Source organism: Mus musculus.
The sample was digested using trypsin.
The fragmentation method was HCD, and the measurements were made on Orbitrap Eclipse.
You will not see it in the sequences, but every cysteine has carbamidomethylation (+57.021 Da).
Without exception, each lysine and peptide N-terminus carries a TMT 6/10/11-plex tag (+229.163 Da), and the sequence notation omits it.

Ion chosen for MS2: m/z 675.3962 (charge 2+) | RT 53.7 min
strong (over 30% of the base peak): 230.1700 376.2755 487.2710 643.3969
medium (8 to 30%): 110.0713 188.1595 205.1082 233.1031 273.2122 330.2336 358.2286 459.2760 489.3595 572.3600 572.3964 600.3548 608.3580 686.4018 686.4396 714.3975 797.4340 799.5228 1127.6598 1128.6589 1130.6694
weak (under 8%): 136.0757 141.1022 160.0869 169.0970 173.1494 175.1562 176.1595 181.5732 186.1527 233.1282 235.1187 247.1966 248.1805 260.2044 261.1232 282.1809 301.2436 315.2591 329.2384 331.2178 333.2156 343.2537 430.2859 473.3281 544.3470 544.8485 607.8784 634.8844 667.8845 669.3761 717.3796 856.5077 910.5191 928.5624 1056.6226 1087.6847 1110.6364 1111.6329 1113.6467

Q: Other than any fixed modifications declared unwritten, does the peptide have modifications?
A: Yes, this peptide has oxidation on M5.

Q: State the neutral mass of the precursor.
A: The m/z less the proton mass (1.00728), all multiplied by 2, is 1348.778 Da.

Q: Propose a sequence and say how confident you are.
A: QEINM[Oxidation]LK (almost certain)

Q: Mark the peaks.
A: intact tag at 230.1700, precursor-CH4SO²⁺ at 643.3969, b2 at 487.2710, y1 at 376.2755, b4 at 714.3975, b1 at 358.2286, b3 at 600.3548, a2 at 459.2760, y4-CH4SO at 686.4396, a1 at 330.2336, y3-CH4SO at 572.3964, b5-CH4SO at 797.4340, y2 at 489.3595, a3 at 572.3600, a4 at 686.4018, y5-CH4SO at 799.5228, y6-CH4SO at 928.5624, b6-CH4SO at 910.5191